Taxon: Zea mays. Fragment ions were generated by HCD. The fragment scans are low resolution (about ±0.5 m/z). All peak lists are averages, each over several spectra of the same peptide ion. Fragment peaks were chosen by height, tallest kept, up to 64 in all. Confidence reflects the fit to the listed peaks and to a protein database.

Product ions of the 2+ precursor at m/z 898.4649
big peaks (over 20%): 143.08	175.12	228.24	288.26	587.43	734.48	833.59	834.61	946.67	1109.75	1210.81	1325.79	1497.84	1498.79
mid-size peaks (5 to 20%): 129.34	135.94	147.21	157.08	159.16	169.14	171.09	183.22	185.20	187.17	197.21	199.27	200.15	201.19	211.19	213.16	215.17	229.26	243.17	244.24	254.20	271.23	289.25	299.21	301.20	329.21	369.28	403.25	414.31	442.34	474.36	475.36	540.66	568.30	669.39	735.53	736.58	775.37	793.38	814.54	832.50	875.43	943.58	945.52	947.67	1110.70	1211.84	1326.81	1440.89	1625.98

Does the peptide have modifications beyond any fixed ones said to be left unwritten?
No modifications to list.

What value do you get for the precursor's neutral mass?
Applying (m/z − 1.00728) × 2 yields 1794.915 Da.

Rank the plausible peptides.
GLGAGDDTYLVFLADLR (firm)

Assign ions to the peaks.
a2	143.08
y1-H2O	157.08
b2	171.09
y1	175.12
b3-NH3	211.19
b3	228.24
a4 or y2-NH3	271.23
y2	288.26
b4	299.21
y3	403.25
y4	474.36
b7-H2O	568.30
y5	587.43
b8-H2O	669.39
y6	734.48
y6 13C	735.53
b9-H2O	832.50
y7	833.59
y7 13C	834.61
b10-H2O	945.52
y8	946.67
y8 13C	947.67
y9	1109.75
y9 13C	1110.70
y10	1210.81
y10 13C	1211.84
y11	1325.79
y11 13C	1326.81
y12	1440.89
y13	1497.84
y13 13C	1498.79
y15	1625.98

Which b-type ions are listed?
b2, b3 and b4.

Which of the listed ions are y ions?
y1, y2, y3, y4, y5, y6, y7, y8, y9, y10, y11, y12, y13 and y15.

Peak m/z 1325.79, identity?
The identity of the m/z 1325.79 peak is y11: the last 11 residues (DTYLVFLADLR), charge 1+.